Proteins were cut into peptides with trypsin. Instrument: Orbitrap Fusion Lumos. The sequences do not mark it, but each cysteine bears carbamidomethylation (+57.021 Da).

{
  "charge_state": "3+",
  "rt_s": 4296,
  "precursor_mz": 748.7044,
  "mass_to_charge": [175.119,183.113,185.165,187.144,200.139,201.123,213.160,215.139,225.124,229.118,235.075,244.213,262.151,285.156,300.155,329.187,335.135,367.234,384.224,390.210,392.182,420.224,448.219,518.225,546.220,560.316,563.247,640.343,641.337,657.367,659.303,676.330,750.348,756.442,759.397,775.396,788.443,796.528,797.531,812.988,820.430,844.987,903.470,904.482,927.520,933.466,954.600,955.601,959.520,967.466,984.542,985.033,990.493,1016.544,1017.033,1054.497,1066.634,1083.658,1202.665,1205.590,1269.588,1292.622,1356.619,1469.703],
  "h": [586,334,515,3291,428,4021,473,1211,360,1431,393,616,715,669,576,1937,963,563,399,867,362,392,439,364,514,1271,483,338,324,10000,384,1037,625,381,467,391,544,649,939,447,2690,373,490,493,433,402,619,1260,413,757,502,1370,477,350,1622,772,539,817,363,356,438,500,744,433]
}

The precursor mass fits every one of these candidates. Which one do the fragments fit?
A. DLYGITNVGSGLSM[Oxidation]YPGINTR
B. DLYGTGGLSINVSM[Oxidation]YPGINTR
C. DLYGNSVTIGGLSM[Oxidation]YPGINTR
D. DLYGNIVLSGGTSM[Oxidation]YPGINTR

D: DLYGNIVLSGGTSM[Oxidation]YPGINTR.

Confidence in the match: 0.99
Assigned peaks: 175.119 y1+, 185.165 int IV-CO, 201.123 a2+, 213.160 int IV, 229.118 b2+, 235.075 int SM[Oxidation], 285.156 int GNI, 329.187 y6++, 335.135 int YGN, 384.224 int GNIV, 390.210 y3+, 392.182 b3+, 448.219 int LYGN, 546.220 b5-NH3+, 560.316 y5+, 563.247 b5+, 640.343 y6-NH3+, 657.367 y6+, 659.303 b6-NH3+, 676.330 b6+, 775.396 b7+, 820.430 y7+, 903.470 y8-CH4SO+, 967.466 y8+, 990.493 y9-CH4SO+, 1054.497 y9+, 1205.590 y12-CH4SO+, 1269.588 y12+, 1292.622 y13-CH4SO+, 1356.619 y13+, 1469.703 y14+